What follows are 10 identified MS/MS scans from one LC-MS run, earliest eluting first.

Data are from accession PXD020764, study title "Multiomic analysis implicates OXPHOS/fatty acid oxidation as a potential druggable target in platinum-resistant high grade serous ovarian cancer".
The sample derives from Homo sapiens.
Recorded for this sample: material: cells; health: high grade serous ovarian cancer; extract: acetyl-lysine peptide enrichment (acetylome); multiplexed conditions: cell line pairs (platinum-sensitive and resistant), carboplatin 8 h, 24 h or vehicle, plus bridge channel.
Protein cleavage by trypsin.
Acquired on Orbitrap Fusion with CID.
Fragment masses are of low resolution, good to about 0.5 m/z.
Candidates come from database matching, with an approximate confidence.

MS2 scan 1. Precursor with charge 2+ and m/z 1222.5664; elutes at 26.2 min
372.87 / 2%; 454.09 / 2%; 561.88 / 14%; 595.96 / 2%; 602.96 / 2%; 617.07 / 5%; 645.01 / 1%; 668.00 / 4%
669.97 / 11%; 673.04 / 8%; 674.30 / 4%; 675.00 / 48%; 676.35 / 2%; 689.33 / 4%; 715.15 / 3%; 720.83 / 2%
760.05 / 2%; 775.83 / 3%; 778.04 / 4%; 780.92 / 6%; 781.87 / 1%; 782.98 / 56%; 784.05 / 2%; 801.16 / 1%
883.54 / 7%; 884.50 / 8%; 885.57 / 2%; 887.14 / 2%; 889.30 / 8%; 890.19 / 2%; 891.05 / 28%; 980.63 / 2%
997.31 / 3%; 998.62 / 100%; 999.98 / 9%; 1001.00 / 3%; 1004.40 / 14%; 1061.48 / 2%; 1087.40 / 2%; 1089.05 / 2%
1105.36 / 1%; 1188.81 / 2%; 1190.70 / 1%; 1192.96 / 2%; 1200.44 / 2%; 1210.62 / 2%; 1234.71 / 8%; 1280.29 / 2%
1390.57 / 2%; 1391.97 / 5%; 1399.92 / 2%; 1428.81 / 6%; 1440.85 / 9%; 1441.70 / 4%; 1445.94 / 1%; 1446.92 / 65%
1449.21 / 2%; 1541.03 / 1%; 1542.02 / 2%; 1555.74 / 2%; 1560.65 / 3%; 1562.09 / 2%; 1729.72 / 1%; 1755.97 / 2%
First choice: (tmt)-TETQAEDTEPDPGESK(ac)GEPR (probable, 90%)
Cleavages seen: 5 of 19
Protein match: CREB-binding protein (CREBBP, Q92793)
Protein's organism: Homo sapiens
Labelled peaks: y9 at 998.62, b11 at 1446.92, b7 at 1004.40, y13 at 1440.85, b6 at 889.30, b9 at 1234.71, y8-NH3 at 884.50, y8-H2O at 883.54, b11-H2O at 1428.81, b4 at 689.33, y13 M+1 at 1441.70, y11 at 1210.62, y8-NH3 M+1 at 885.57, b6 M+1 at 890.19

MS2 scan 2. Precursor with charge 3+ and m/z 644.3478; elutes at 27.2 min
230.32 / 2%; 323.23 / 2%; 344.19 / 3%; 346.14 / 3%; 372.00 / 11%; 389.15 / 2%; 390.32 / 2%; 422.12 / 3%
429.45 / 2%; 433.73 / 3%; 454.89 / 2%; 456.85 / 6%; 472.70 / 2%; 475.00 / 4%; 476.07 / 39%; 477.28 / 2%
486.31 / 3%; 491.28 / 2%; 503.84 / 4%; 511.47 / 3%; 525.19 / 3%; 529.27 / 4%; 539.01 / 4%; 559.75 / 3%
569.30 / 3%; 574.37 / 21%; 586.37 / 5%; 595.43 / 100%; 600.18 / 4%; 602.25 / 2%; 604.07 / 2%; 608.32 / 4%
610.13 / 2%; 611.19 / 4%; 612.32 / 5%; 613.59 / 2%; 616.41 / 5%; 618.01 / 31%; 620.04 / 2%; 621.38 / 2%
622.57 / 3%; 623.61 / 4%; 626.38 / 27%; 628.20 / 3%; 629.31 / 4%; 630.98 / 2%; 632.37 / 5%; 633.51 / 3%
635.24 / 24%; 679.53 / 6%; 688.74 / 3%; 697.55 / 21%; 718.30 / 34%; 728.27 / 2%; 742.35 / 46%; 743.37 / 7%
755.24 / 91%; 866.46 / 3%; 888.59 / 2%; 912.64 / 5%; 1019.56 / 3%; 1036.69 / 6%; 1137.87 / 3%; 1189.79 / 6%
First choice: (tmt)-AGAGPGGPPQK(ac)PAPSSQR (secure, 99%)
Cleavages seen: 7 of 17
Protein match: U3 small nucleolar RNA-associated protein 18 homolog (UTP18, Q9Y5J1)
Protein's organism: Homo sapiens
Labelled peaks: b11++ at 595.43, y7 at 742.35, y11++ at 618.01, b12-H2O++ at 635.24, b7 at 697.55, y5 at 574.37, y7++ at 372.00, y7 M+1 at 743.37, b11 at 1189.79, y8++ at 456.85, y8 at 912.64, b4 at 486.31, b3 at 429.45, y3 at 390.32

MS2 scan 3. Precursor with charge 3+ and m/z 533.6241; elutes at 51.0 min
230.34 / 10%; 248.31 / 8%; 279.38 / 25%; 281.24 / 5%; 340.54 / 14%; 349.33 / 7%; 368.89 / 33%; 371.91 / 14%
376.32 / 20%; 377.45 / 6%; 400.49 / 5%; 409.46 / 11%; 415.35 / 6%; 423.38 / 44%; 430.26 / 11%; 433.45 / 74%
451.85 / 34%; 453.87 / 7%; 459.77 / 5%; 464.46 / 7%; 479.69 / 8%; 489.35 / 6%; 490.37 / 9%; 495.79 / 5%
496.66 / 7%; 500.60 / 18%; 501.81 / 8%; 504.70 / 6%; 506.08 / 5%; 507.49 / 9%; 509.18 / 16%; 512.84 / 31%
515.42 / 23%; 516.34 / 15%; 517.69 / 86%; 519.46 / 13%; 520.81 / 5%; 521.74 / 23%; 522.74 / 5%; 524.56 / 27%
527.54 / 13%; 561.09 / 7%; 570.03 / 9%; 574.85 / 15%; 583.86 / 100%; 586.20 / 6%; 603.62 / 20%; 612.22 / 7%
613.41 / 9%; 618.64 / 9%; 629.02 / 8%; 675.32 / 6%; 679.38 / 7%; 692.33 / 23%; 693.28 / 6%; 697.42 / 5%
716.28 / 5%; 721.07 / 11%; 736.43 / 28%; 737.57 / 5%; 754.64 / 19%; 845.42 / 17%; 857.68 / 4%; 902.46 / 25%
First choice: (tmt)-SGDWK(ac)GYTGK(tmt) (secure, 99%)
Cleavages seen: 7 of 9
Protein match: Glucose-6-phosphate isomerase (GPI, P06744)
Protein's organism: Homo sapiens
Labelled peaks: b8++ at 583.86, y2 at 433.45, b5++ at 423.38, b6++ at 451.85, y5-H2O++ at 368.89, b6 at 902.46, y1 at 376.32, y5 at 754.64, b5 at 845.42, b8-H2O++ at 574.85, y8+++ at 409.46, y8++ at 613.41, y4-H2O at 679.38, y4++ at 349.33, b3 at 489.35, b4 at 675.32, y1 M+1 at 377.45, y2-H2O at 415.35, y4 at 697.42

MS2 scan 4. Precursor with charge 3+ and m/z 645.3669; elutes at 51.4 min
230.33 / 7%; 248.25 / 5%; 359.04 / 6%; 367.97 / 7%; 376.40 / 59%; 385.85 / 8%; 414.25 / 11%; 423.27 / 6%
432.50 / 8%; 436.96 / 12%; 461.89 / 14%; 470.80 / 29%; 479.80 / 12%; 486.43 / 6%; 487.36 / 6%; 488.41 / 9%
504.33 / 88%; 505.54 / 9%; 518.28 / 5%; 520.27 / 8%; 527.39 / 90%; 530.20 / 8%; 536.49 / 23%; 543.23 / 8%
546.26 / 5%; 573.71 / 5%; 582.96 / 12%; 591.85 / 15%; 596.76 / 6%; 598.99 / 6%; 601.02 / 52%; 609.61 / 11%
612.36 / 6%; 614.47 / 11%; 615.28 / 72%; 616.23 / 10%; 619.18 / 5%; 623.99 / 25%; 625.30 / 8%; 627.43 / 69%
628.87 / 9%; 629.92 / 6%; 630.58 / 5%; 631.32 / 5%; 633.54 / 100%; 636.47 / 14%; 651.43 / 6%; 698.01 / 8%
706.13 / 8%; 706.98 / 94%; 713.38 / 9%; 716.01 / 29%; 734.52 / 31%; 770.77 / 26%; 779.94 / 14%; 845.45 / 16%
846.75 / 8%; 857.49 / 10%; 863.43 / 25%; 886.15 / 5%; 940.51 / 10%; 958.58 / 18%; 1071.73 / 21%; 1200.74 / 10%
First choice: (tmt)-IAEK(ac)GSTIETEQK(tmt) (secure, 99%)
Cleavages seen: 11 of 12
Protein match: Protein enabled homolog (ENAH, Q8N8S7)
Protein's organism: Homo sapiens
Labelled peaks: y3 at 633.54, b11-H2O++ at 706.98, b8-H2O++ at 527.39, y2 at 504.33, y1 at 376.40, b9++ at 601.02, y4 at 734.52, b11++ at 716.01, b7-H2O++ at 470.80, y5 at 863.43, b8++ at 536.49, b8 at 1071.73, b7 at 958.58, y5-H2O at 845.45, b9-H2O++ at 591.85, b12++ at 779.94, b7++ or y6-H2O++ at 479.80, y8++ at 582.96, b2 at 414.25, b9 at 1200.74, b6 at 857.49, b4 at 713.38, b5++ at 385.85, b3 at 543.23, y5++ at 432.50, y4++ at 367.97, y2-NH3 at 487.36, b10++ at 651.43, y2-H2O at 486.43

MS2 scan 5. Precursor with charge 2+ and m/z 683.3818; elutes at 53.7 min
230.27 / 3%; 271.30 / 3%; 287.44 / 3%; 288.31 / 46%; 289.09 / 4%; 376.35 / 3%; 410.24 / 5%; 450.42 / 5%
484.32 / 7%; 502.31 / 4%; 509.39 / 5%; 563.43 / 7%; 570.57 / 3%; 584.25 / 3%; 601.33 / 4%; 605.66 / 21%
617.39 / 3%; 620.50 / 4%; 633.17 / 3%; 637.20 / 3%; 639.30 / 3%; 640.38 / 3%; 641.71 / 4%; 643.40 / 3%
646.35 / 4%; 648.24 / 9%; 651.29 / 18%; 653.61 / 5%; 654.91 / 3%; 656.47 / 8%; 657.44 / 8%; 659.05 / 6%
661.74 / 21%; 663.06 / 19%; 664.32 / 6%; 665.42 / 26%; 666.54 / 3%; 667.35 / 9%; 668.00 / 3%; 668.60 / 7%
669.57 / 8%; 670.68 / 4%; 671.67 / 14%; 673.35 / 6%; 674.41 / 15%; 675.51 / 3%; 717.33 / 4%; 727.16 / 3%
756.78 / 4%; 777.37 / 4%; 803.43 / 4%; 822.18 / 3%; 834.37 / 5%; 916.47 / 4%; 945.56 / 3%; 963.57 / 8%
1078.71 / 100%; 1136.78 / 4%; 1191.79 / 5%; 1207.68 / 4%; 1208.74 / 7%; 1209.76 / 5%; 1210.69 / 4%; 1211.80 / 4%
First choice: (tmt)-GYLTK(ac)EDLR (secure, 99%)
Cleavages seen: 7 of 8
Protein match: Protein S100-A10 (S100A10, P60903)
Protein's organism: Homo sapiens
Labelled peaks: b7 at 1078.71, y2 at 288.31, parent-H2O++ at 674.41, b6 at 963.57, b3 at 563.43, b4 at 664.32, b2 at 450.42, b8 at 1191.79, y6 at 803.43, y7 at 916.47, b4-H2O at 646.35, y2-NH3 at 271.30, b6-H2O at 945.56, b1 at 287.44

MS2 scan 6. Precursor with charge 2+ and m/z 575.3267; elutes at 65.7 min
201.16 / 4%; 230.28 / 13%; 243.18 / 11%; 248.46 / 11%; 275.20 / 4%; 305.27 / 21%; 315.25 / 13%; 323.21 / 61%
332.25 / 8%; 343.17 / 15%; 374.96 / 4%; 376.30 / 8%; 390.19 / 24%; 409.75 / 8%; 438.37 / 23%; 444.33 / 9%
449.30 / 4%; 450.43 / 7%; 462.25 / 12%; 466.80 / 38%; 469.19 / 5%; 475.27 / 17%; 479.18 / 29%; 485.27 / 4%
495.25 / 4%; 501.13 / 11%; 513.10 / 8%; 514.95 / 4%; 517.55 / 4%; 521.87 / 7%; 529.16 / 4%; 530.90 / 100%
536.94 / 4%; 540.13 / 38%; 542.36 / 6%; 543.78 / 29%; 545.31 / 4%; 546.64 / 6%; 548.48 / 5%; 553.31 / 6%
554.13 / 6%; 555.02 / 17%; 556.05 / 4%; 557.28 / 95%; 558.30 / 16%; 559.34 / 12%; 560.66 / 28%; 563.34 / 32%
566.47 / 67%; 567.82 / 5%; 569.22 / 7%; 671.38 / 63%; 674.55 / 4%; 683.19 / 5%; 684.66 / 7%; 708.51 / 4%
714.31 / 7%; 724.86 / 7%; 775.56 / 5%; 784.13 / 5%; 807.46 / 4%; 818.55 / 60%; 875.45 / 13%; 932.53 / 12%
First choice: (tmt)-LSAK(ac)FGGQA (secure, 99%)
Cleavages seen: 6 of 8
Labelled peaks: b8++ at 530.90, parent-H2O++ at 566.47, b4 at 671.38, b5 at 818.55, b7++ at 466.80, y5 at 479.18, b6++ at 438.37, b1 at 343.17, b6 at 875.45, a1 at 315.25, y5-NH3 at 462.25, b7 at 932.53, y4 at 332.25, y3 at 275.20, y8 at 807.46

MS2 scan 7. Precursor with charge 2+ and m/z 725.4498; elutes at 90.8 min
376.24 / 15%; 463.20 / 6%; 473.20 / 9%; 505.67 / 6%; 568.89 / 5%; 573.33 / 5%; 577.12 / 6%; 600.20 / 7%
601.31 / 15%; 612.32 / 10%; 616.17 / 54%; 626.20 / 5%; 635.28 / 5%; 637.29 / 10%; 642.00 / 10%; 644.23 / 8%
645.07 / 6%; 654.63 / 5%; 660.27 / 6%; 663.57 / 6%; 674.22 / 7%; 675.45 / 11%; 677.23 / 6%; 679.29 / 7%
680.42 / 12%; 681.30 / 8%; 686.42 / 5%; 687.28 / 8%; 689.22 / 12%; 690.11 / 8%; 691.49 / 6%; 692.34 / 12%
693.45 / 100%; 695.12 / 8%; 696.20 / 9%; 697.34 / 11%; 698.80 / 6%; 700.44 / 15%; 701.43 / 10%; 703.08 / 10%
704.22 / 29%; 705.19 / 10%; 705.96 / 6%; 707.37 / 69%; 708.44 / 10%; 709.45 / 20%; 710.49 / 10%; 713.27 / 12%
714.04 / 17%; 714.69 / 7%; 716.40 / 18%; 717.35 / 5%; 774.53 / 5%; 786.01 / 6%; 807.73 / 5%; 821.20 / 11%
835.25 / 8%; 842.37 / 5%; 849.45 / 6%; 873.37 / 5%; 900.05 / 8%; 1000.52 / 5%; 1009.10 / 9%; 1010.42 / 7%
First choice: (tmt)-M(ox)FLLVGAPK(tmt) (probable, 90%)
Cleavages seen: 5 of 8
Protein match: Integrin alpha-V (ITGAV, P06756)
Protein's organism: Homo sapiens
Labelled peaks: parent-H2O++ at 716.40, y5 at 700.44, y1 at 376.24, y4 at 601.31, b3 at 637.29, y2 at 473.20, b5 at 849.45

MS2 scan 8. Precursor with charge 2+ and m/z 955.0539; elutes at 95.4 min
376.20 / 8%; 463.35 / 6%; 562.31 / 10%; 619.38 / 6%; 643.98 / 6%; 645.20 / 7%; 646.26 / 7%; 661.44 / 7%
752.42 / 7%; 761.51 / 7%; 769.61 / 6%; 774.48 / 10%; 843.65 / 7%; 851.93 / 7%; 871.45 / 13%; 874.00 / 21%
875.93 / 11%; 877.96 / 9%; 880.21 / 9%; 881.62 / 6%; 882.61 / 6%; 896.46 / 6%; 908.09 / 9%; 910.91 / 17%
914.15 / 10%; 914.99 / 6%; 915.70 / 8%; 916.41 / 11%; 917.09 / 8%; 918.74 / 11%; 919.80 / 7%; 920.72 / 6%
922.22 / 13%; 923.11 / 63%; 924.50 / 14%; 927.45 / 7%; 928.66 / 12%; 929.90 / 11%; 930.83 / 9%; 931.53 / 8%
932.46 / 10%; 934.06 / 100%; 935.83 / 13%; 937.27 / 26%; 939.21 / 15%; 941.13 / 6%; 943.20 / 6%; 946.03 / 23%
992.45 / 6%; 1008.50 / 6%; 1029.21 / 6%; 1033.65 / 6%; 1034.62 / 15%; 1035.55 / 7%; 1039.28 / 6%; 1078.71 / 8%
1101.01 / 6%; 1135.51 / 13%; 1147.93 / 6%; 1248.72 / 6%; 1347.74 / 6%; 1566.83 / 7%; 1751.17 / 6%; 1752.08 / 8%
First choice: (tmt)-TFNC(cam)GVGAVLVVSK(tmt) (probable, 90%)
Cleavages seen: 6 of 13
Protein match: Trifunctional purine biosynthetic protein adenosine-3 (GART, P22102)
Protein's organism: Homo sapiens
Labelled peaks: parent-H2O++ at 946.03, b9 at 1135.51, y5 at 774.48, y3 at 562.31, y1 at 376.20, y4 at 661.44, b4 at 752.42, b10 at 1248.72, y2 at 463.35, b11 at 1347.74, a8 at 1008.50

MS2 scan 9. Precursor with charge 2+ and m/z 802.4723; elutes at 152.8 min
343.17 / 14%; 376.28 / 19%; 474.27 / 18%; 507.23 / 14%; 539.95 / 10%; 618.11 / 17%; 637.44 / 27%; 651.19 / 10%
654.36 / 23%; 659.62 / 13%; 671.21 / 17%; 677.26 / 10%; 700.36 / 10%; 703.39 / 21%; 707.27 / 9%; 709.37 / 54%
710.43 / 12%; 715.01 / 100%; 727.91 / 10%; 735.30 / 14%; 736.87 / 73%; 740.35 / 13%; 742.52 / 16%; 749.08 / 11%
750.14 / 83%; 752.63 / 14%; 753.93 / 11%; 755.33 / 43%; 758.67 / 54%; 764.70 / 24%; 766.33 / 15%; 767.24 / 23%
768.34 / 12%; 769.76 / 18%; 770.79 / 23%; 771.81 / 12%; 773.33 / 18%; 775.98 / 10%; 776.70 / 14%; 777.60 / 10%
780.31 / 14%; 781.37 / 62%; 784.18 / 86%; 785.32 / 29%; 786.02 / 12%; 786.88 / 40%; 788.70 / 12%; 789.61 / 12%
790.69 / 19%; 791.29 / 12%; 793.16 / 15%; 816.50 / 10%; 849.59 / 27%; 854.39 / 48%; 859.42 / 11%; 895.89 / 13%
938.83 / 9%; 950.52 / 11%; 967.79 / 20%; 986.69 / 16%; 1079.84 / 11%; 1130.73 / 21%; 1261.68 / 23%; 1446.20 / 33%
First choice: (tmt)-LMYIVTFMK(tmt) (secure, 99%)
Cleavages seen: 8 of 8
Protein match: Retinol dehydrogenase 10 (RDH10, Q8IZV5)
Protein's organism: Homo sapiens
Labelled peaks: y5 at 854.39, y4 at 755.33, b5 at 849.59, b3 at 637.44, y3 at 654.36, y8 at 1261.68, y7 at 1130.73, y6 at 967.79, y1 at 376.28, b2 at 474.27, y2 at 507.23, b1 at 343.17, b6 at 950.52

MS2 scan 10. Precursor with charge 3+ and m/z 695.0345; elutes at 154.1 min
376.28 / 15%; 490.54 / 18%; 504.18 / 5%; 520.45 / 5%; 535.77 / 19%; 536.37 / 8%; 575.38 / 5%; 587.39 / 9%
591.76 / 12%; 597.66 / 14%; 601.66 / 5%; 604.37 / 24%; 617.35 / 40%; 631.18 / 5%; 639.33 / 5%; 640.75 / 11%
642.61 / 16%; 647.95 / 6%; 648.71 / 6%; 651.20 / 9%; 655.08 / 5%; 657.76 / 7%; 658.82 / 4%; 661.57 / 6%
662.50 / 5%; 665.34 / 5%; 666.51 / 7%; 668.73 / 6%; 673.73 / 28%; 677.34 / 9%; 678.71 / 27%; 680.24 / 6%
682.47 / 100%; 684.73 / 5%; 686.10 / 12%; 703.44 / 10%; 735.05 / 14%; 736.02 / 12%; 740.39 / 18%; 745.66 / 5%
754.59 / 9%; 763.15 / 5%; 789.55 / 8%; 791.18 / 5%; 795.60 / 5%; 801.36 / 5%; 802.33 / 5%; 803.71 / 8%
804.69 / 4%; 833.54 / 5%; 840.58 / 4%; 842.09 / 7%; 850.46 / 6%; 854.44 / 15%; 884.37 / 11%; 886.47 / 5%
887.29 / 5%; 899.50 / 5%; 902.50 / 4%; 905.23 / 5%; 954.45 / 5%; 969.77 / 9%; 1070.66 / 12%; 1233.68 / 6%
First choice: (tmt)-YFGGMVWYFVNNK(tmt) (secure, 99%)
Cleavages seen: 7 of 12
Protein match: Small ribosomal subunit protein mS22 (MRPS22, P82650)
Protein's organism: Homo sapiens
Labelled peaks: b8++ at 617.35, y3 at 604.37, b7++ at 535.77, y2 at 490.54, b10++ at 740.39, b12++ at 854.44, y1 at 376.28, b7 at 1070.66, b6 at 884.37, y4 at 703.44, y3-NH3 at 587.39, b8 at 1233.68, y5 at 850.46, y5-NH3 at 833.54